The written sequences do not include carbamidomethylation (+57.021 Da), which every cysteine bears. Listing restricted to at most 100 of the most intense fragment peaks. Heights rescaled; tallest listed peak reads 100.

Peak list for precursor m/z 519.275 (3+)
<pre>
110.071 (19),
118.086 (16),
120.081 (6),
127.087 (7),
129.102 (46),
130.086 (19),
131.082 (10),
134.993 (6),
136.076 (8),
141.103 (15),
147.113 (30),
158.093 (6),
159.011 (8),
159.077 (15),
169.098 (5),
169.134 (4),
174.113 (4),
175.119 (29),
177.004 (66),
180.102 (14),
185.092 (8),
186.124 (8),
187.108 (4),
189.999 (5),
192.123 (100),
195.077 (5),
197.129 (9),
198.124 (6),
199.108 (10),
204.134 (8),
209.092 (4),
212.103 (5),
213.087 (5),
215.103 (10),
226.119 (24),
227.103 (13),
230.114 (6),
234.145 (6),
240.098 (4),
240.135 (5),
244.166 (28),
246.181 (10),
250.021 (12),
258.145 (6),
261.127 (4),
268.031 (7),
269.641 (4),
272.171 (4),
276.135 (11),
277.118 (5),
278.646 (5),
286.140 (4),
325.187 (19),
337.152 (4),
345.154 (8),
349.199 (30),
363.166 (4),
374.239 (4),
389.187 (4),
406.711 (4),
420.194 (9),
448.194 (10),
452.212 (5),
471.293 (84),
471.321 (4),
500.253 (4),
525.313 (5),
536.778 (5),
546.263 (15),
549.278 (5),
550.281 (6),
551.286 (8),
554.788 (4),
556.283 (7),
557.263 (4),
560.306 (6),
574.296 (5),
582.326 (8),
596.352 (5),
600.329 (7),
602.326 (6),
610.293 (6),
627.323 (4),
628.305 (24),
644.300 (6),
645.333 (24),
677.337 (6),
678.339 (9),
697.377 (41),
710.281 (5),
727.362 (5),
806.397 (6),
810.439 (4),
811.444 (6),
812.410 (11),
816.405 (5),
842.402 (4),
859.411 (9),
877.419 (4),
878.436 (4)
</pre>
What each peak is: {"y1 +K": 147.113, "y2 +V": 246.181, "y3 +Q": 374.239, "y4 +P": 471.293, "y5 +E": 600.329, "y6 +P": 697.377, "y6++": 349.199, "y7 +D": 812.410, "y7++": 406.711, "b5": 574.296, "b6 +A": 645.333, "y1-H2O": 129.102, "y1-NH3": 130.086, "y5-H2O": 582.326, "b2-H2O": 226.119, "b2-NH3": 227.103, "b5-H2O": 556.283, "b5-NH3": 557.263, "b5-H2O++": 278.646, "b6-H2O": 627.323, "b6-NH3": 628.305, "b7-NH3": 727.362, "b8-NH3": 842.402, "internal-SAV-H2O": 240.135, "internal-SAV": 258.145, "internal-AVD": 286.140, "internal-PQV": 325.187, "internal-PEPQ": 452.212, "internal-PEPQV": 551.286}
Candidates: {"KN[Deamidated]RSSAVDPEPQVK": 0.98}
Modified residues: deamidation on N2; Chemical formula: C65H110N20O24; Calculated monoisotopic mass: 1554.8002 Da; Explained intensity: 40%; Protein: Heterochromatin protein 1-binding protein 3 (HP1BP3, Q5SSJ5)

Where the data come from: The sample under study is from Homo sapiens. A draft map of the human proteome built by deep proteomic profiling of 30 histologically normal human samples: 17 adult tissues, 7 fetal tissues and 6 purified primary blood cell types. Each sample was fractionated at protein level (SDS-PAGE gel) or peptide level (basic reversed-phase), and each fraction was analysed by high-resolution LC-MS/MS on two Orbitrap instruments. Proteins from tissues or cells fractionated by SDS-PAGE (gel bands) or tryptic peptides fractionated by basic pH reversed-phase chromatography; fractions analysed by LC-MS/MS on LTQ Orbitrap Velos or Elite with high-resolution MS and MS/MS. Sample conditions: clinical group: histologically normal; time: adult; material: retina; extract: SDS-PAGE gel protein fractionation; method: gel fractionation, LTQ Orbitrap Elite; fraction: 09. Digestion: trypsin. Fragmentation by HCD.